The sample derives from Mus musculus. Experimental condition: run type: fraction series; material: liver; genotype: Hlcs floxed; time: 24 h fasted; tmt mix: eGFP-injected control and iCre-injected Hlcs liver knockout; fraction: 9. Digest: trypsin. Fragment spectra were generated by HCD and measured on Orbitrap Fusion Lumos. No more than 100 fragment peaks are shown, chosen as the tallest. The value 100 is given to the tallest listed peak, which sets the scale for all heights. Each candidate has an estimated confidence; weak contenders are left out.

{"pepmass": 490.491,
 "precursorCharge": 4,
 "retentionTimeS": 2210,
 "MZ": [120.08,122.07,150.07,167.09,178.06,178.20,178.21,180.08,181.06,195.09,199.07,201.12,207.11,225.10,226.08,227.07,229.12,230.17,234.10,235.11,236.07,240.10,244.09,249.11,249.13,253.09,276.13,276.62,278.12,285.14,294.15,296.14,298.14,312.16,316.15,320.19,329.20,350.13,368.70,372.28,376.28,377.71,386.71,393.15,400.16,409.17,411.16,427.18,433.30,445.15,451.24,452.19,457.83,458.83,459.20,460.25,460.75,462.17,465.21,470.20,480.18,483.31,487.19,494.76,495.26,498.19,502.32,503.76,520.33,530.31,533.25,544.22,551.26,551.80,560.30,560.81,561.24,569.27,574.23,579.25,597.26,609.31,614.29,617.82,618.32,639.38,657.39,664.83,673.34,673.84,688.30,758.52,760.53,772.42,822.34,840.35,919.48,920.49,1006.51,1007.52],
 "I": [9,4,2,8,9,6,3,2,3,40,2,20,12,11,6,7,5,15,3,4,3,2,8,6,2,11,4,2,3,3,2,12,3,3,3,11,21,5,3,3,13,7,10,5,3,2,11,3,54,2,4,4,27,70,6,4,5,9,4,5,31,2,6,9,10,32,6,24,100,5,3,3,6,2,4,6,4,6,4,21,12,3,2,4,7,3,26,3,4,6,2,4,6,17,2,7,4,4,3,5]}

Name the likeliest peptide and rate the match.
GHTDSVQDISFDHSGK[TMT6plex]
Confidence: high

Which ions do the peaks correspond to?
120.08  F immonium
167.09  a2
195.09  b2
201.12  internal-IS
207.11  internal-SF-CO
225.10  internal-HS
229.12  internal-DI
230.17  cleaved tag
235.11  internal-SF
244.09  internal-QD
253.09  internal-DH
278.12  b3-H2O
296.14  b3
298.14  internal-DIS-H2O
316.15  internal-DIS
320.19  y4-H2O^2+
329.20  y4^2+
350.13  internal-SFD
376.28  y1
377.71  y5-H2O^2+
386.71  y5^2+
393.15  b4-H2O
400.16  internal-FDH
411.16  b4
433.30  y2
451.24  y6-H2O^2+
460.25  y6^2+
470.20  a5
480.18  b5-H2O
487.19  internal-SFDH
494.76  y7-H2O^2+
495.26  y7-H2O^2+ 13C
498.19  b5
502.32  y3-H2O
503.76  y7^2+
520.33  y3
560.30  y8^2+
569.27  a6
579.25  b6-H2O
597.26  b6
617.82  y9^2+
639.38  y4-H2O
657.39  y4
673.34  y10-NH3^2+
673.84  y10-NH3^2+ 13C
772.42  y5
822.34  b8-H2O
840.35  b8
919.48  y6
920.49  y6 13C
1006.51  y7

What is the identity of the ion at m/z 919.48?
m/z 919.48 corresponds to y6, i.e. the last 6 residues (FDHSGK), charge 1+.

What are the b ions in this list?
b2, b3, b4, b5, b6 and b8.

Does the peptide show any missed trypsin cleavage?
There are none.

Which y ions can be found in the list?
y1, y2, y3, y4, y5, y6, y7, y8 and y9.